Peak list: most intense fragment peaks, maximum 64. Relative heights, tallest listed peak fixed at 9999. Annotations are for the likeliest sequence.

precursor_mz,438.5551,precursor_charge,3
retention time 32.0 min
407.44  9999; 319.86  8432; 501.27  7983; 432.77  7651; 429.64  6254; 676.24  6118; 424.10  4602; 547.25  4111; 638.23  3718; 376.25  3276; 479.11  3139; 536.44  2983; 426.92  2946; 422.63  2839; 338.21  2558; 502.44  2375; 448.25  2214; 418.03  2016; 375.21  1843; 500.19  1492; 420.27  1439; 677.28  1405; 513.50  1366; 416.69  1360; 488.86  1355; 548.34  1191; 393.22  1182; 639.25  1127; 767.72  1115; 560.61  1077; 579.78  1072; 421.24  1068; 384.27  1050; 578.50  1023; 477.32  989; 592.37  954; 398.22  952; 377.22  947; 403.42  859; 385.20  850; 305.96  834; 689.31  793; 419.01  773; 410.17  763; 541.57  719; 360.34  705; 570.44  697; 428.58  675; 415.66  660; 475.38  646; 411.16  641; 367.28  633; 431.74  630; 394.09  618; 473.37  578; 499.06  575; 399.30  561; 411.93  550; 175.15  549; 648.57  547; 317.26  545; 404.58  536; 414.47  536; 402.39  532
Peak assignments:
y1	175.15
y2	338.21
y3	501.27
y4	638.23
y4++	319.86
y5++	384.27
b1	317.26
b2	448.25
b3	547.25
b4	676.24
b5++	407.44
b6++	488.86
b7++	570.44
b5-H2O++	398.22
a2	420.27
precursor-H2O+++	432.77
y3 13C	502.44
b3 13C	548.34
y4 13C	639.25
b4 13C	677.28
Possible identities:
* (+229.16)-SMVEHYYR (prob. 0.99)
Calculated monoisotopic mass: 1312.6437 Da; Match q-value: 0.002; Protein: Ras-related protein Rab-33A (RAB33A, Q14088); Residues: 101-108; Order taken from the database: none

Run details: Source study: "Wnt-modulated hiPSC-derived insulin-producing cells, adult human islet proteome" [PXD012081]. Organism(s): Homo sapiens. The sample: run type: fraction series; material: hiPSC-derived pancreatic endocrine cells and adult pancreatic islets (mixed in TMT pool); extract: basic pH reversed-phase peptide fraction. The protein sample was treated with trypsin for digestion. Tandem mass spectra were obtained on Orbitrap Fusion by means of CID fragmentation. The fragment scans are low resolution (about ±0.5 m/z).